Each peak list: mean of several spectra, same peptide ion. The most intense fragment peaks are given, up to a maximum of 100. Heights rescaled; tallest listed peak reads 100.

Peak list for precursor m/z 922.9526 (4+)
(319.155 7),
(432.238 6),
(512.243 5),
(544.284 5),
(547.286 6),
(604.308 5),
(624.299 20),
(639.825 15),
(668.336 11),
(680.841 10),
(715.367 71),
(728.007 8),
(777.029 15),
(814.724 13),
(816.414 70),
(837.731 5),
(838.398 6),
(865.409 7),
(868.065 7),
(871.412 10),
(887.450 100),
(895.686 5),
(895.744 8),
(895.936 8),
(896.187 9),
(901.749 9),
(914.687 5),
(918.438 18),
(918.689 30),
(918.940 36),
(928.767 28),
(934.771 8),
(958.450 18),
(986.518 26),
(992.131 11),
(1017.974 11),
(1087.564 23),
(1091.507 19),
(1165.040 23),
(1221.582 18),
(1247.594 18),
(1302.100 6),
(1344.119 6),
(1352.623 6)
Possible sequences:
1. KHTAPGVLSMANAGPNTN[+0.9840]GSQFFIC[+57.0215]TVATPWLDGK [70%]
2. KHTAPGVLSMANAGPN[+0.9840]TNGSQFFIC[+57.0215]TVATPWLDGK [15%]
3. KHTAPGVLSMANAGPNTNGSQ[+0.9840]FFIC[+57.0215]TVATPWLDGK [5%]
The doubt is over which residue is modified.
Peaks accounted for under the best match:
| m/z | ion |
|---|---|
| 319.155 | y3 |
| 432.238 | y4 |
| 715.367 | y6 |
| 816.414 | y7 |
| 887.450 | y8 |
| 986.518 | y9 |
| 1087.564 | y10 |
| 544.284 | y10^2 |
| 1247.594 | y11 |
| 624.299 | y11^2 |
| 680.841 | y12^2 |
| 547.286 | b11^2 |
| 604.308 | b12^2 |
| 639.825 | b13^2 |
| 668.336 | b14^2 |
| 1017.974 | b21^2 |
| 1091.507 | b22^2 |
| 728.007 | b22^3 |
| 1165.040 | b23^2 |
| 777.029 | b23^3 |
| 1221.582 | b24^2 |
| 814.724 | b24^3 |
| 868.065 | b25^3 |
| 901.749 | b26^3 |
| 934.771 | b27^3 |
| 958.450 | b28^3 |
| 992.131 | b29^3 |
| 918.438 | parent-H2O^4 |
| 918.689 | parent-NH3^4 |
| 512.243 | internal-PWLD |
| 918.940 | parent-NH3^4 iso1 |

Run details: The sample analysed here came from Zea mays. Fragmentation was carried out by CID.